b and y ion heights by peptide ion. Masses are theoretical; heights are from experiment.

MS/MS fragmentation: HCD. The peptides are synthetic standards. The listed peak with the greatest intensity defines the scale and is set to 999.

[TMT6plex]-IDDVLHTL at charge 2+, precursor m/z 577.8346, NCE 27
233.150;130 [y2] 343.254;20 [b1] 370.208;240 [y3] 458.281;50 [b2]
461.763;999 [b6++] 483.293;30 [y4] 512.287;929 [b7++] 573.308;210 [b3]
582.361;60 [y5] 672.377;160 [b4] 697.388;20 [y6] 785.461;799 [b5]
922.520;90 [b6]

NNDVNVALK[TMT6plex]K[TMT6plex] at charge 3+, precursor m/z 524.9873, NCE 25
229.093;190 [b2] 344.120;210 [b3] 367.270;120 [y2++] 376.276;280 [y1]
423.812;180 [y3++] 443.188;90 [b4] 459.331;739 [y4++] 508.865;340 [y5++]
565.887;999 [y6++] 615.421;390 [y7++] 656.300;40 [b6] 672.934;420 [y8++]

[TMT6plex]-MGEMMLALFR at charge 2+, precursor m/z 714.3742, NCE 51
175.119;490 [y1] 322.187;80 [y2] 361.211;160 [b1] 418.232;160 [b2]
435.271;30 [y3] 506.309;40 [y4] 547.275;999 [b3] 619.393;20 [y5]
678.315;779 [b4] 750.433;10 [y6] 809.356;340 [b5] 881.474;20 [y7]
922.440;60 [b6]

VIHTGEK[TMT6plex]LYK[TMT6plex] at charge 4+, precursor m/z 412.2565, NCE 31
213.160;10 [b2] 270.173;40 [y2++] 319.169;40 [b6++] 332.201;50 [b7+++]
350.219;160 [b3] 376.276;999 [y1] 451.266;60 [b4] 478.622;50 [y8+++]
497.798;529 [b7++] 505.344;70 [y4++] 508.288;30 [b5] 539.339;689 [y2]
554.340;100 [b8++] 598.376;60 [y6++] 637.330;60 [b6] 648.900;90 [y7++]
652.423;70 [y3]

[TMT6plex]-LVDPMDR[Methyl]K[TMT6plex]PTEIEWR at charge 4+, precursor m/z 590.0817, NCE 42
175.119;240 [y1] 343.254;220 [b1] 361.198;539 [y2] 442.323;140 [b2]
476.620;10 [b8+++] 486.619;120 [y9+++] 490.241;30 [y3] 524.961;10 [y10+++]
535.797;20 [b7++] 557.350;999 [b3] 585.667;70 [b11+++] 600.992;659 [y12+++]
603.325;70 [y4] 623.362;30 [b12+++] 644.367;60 [y8++] 654.402;30 [b4]
666.376;50 [b13+++] 672.358;20 [y14+++] 728.403;20 [b14+++] 729.425;30 [y9++]
732.367;30 [y5] 785.443;20 [b5] 833.415;30 [y6] 900.470;40 [b6]
900.985;40 [y12++] 930.468;150 [y7]

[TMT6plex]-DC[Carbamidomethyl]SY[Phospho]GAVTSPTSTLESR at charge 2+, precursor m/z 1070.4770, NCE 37
175.119;400 [y1] 262.151;799 [y2] 345.197;999 [b1] 391.194;140 [y3]
504.278;140 [y4] 505.228;310 [b2] 592.260;240 [b3] 605.325;150 [y5]
692.357;170 [y6] 793.405;80 [y7] 835.289;170 [b4] 890.458;559 [y8]
892.311;210 [b5] 963.348;519 [b6] 977.490;390 [y9] 1062.417;460 [b7]
1078.537;480 [y10] 1163.464;90 [b8] 1177.606;240 [y11] 1248.643;100 [y12]
1250.496;80 [b9] 1305.664;240 [y13] 1635.726;60 [y15] 1795.757;80 [y16]

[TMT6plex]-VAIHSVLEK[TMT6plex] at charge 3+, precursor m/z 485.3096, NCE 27
309.705;60 [y3++] 325.713;629 [b4++] 329.239;10 [b1] 369.229;999 [b5++]
376.276;270 [y1] 400.276;60 [b2] 402.755;20 [y5++] 418.763;390 [b6++]
471.285;80 [y6++] 475.305;230 [b7++] 505.318;659 [y2] 513.360;470 [b3]
539.827;140 [b8++] 618.402;929 [y3] 650.419;160 [b4] 717.471;300 [y4]
737.451;30 [b5] 804.503;330 [y5] 836.519;20 [b6]

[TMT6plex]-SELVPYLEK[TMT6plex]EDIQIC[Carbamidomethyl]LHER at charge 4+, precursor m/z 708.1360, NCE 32
175.119;240 [y1] 221.114;20 [y3++] 304.162;70 [y2] 317.202;40 [b1]
357.671;20 [y5++] 441.220;120 [y3] 446.245;549 [b2] 554.305;120 [y4]
559.329;999 [b3] 658.397;919 [b4] 714.335;310 [y5] 759.453;50 [b9++]
823.974;30 [b10++] 827.419;310 [y6] 835.448;120 [y11++] 881.487;340 [b11++]
899.970;160 [y12++] 918.513;130 [b6] 938.029;70 [b12++] 955.478;210 [y7]
956.512;230 [y13++] 1002.059;80 [b13++] 1038.043;130 [y14++] 1068.562;130 [y8]
1086.570;300 [y15++] 1183.589;70 [y9] 1312.631;50 [y10]

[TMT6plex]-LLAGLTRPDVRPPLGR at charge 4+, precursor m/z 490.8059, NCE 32
175.119;20 [y1] 270.169;30 [y5++] 343.254;40 [b1] 397.753;999 [y7++]
442.277;20 [y4] 456.338;30 [b2] 474.631;70 [b11+++] 477.819;30 [b7++]
503.793;40 [y9++] 527.375;10 [b3] 539.330;130 [y5] 583.858;959 [b9++]
596.035;10 [b15+++] 633.393;10 [b10++] 697.481;20 [b5]